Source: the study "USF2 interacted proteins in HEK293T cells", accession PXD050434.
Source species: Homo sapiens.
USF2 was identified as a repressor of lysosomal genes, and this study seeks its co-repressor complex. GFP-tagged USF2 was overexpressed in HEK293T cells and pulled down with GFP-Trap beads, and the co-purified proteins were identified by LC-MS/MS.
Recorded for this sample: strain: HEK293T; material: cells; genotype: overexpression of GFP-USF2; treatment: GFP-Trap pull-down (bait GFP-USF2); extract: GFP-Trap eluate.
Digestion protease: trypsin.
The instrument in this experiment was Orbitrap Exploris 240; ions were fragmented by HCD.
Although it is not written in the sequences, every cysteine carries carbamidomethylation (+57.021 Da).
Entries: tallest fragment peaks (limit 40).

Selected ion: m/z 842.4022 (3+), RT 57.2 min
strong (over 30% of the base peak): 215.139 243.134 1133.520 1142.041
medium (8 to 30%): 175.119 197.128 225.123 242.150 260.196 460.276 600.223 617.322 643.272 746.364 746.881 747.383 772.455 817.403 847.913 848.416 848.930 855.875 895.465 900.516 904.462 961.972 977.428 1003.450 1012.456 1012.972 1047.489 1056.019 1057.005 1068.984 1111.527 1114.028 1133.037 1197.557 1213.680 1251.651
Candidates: {"LEGDSTDLSDQIAELQAQIAELK with a calcium ion in place of two protons (+37.947 Da) (unlocalised)": 0.40}
Assigned peaks: 215.14 a2; 225.12 b2-H2O; 242.15 int(QI); 243.13 b2; 260.20 y2; 460.28 y4; 772.46 y7; 847.91 y15++; 848.42 y15++ 13C; 895.47 y16-H2O++; 900.52 y8; 904.46 y16++; 961.97 y17++; 1047.49 y19-NH3++; 1056.02 y19++; 1133.04 y21-H2O++; 1133.52 y21-NH3++; 1142.04 y21++; 1197.56 y22-H2O++; 1213.68 y11